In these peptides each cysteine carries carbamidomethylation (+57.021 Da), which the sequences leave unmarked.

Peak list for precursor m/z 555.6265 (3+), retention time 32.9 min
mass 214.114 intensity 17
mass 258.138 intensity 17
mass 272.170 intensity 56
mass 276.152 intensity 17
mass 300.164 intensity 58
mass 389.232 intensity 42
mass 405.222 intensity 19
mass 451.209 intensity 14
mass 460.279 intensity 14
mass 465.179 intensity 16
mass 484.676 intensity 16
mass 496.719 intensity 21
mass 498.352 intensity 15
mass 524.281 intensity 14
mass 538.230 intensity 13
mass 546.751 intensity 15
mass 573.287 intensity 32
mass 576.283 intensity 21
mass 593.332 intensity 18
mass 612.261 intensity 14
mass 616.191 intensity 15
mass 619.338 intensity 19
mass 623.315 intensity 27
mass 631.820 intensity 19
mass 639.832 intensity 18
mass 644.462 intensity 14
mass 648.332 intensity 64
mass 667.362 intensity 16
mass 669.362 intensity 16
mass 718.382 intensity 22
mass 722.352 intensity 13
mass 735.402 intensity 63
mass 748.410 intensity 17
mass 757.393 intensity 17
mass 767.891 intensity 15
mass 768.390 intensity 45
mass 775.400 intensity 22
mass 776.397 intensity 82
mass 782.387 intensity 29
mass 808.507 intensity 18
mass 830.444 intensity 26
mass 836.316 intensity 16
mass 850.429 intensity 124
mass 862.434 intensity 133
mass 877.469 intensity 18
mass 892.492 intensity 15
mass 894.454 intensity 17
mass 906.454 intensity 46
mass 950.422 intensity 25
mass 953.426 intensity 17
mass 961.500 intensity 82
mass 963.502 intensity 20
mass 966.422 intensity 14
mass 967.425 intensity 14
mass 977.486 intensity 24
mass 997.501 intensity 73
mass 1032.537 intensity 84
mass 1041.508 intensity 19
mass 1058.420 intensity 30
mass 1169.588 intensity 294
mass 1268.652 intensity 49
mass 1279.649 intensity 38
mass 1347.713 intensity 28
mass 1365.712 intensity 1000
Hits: {"LWPVHAVDVGMALEK": "99%"}
Mods: none
Precursor mass error: -10.8 ppm
Explained intensity: 65%
Protein match: NAD-dependent epimerase/dehydratase domain-containing protein (PDIGIT_LOCUS12182, A0A9W4URJ1)
Organism: Periconia digitata
Labelled peaks:
- 1365.71: y13
- 1169.59: y11
- 862.43: y8
- 1032.54: y10
- 961.50: y9
- 776.40: y14²⁺
- 648.33: y6
- 300.16: b2
- 272.17: a2
- 1268.65: y12
- 389.23: y3
- 1347.71: y13-H2O
- 576.28: y11-H2O²⁺
- 405.22: int(PVHA)
- 276.15: y2
- 258.14: y2-H2O
- 767.89: y14-NH3²⁺
- 460.28: y4

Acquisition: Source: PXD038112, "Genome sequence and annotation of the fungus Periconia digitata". Sampled organism(s): Periconia digitata. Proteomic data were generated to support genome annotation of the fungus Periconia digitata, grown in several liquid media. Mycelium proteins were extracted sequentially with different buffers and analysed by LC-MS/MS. Sample details: strain: Y3 (CNCM I-4278); material: mycelium. For digestion, trypsin was used. Instrument used: timsTOF Pro.